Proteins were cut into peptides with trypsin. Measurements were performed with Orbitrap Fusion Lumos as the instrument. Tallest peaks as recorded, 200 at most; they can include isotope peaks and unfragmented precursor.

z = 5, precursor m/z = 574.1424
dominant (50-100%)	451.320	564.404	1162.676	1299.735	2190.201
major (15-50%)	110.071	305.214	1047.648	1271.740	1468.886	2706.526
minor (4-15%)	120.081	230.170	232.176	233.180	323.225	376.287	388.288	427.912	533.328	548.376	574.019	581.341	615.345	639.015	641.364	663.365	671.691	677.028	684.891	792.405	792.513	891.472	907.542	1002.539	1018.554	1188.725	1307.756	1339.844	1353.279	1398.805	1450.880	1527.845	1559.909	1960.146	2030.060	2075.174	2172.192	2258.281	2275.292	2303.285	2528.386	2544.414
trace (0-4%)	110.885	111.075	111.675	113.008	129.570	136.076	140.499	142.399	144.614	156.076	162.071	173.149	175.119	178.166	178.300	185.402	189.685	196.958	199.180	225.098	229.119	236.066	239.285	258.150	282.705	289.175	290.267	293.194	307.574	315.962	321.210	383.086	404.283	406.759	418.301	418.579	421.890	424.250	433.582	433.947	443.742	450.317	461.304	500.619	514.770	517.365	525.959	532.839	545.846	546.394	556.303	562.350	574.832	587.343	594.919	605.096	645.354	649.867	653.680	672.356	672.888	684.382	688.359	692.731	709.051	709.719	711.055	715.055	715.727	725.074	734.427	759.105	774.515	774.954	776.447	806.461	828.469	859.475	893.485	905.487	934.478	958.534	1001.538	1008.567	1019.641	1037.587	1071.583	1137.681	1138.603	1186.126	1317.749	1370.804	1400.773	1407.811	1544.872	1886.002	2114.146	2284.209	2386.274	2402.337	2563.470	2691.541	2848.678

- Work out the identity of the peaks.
  451.320 is y_1, 564.404 is y_2, 282.705 is y_2^2, 792.513 is y_4, 907.542 is y_5, 1339.844 is y_6, 1468.886 is y_7, 615.345 is b_2, 1047.648 is b_3, 1162.676 is b_4, 1299.735 is b_5, 1398.805 is b_6, 1527.845 is b_7, 1960.146 is b_8, 2075.174 is b_9, 2190.201 is b_10, 2303.285 is b_11, 546.394 is y_2-H2O, 1450.880 is y_7-H2O, 641.364 is b_5-H2O^2, 2172.192 is b_10-H2O, 1271.740 is a_5, 1370.804 is a_6, 2275.292 is a_11, 229.119 is VE internal, 562.350 is EK[+304.2071] internal, 663.365 is K[+304.2071]DD internal, 776.447 is VEK[+304.2071]D internal, 792.405 is EK[+304.2071]DD internal, 110.071 is immonium H, 120.081 is immonium F, 136.076 is immonium Y, 305.214 is whole tag, 111.075 is immonium H iso1

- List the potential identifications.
  * [+304.2071]-YFK[+304.2071]DHVEK[+304.2071]DDIIK[+304.2071], high, 99%

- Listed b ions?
  b2, b3, b4, b5, b6, b7, b8, b9, b10 and b11.

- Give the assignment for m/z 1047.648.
  The peak at m/z 1047.648 is b_3: the first 3 residues (YFK), charge 1+.